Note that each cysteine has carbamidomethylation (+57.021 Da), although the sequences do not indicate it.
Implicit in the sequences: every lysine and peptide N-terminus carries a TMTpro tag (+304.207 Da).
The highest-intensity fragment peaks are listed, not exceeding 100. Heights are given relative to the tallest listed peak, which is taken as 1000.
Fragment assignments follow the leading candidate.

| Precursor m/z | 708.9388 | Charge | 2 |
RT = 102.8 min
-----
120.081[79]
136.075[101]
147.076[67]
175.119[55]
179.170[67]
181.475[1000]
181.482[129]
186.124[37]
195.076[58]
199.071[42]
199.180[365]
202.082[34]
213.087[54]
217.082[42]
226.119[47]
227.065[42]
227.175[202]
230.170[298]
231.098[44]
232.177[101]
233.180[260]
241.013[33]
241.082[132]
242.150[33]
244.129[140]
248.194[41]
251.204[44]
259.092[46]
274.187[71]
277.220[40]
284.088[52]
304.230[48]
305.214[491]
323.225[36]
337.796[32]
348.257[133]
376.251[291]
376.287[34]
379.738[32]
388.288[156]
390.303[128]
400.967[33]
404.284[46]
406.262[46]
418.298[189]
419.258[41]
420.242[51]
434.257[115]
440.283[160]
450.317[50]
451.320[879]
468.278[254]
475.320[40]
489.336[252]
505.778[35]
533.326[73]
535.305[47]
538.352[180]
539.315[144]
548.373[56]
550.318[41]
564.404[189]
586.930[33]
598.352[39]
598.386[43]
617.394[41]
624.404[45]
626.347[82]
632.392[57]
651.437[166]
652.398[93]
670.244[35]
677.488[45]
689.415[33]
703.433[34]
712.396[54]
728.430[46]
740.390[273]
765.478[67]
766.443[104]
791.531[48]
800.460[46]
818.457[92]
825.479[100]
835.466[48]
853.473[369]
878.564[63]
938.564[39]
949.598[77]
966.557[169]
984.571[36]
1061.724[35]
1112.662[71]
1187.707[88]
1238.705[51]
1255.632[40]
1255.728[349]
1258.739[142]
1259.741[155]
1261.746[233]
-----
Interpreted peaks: 451.320: y(1), 564.404: y(2), 677.488: y(3), 791.531: y(4), 878.564: y(5), 949.598: y(6), 468.278: b(1), 539.315: b(2), 626.347: b(3), 740.390: b(4), 853.473: b(5), 966.557: b(6), 835.466: b(5)-H2O, 440.283: a(1), 598.352: a(3), 712.396: a(4), 825.479: a(5), 938.564: a(6), 136.075: Imm-Y, 305.214: cleaved tag
Candidate: YASNLLK (prob. 0.99)
Calculated mass: 1415.8633 Da
Precursor error: -0.2 ppm
Cleavages seen: 6 of 6
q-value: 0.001

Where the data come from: Species in the dataset: Homo sapiens and Mus musculus. Sample conditions: run type: fraction series; material: hippocampus; tmt channels: wild type and Crbn knockout mice (4 each); fraction: 4. The digestion used trypsin. The mass spectrometer used was Orbitrap Eclipse, with HCD as the fragmentation method.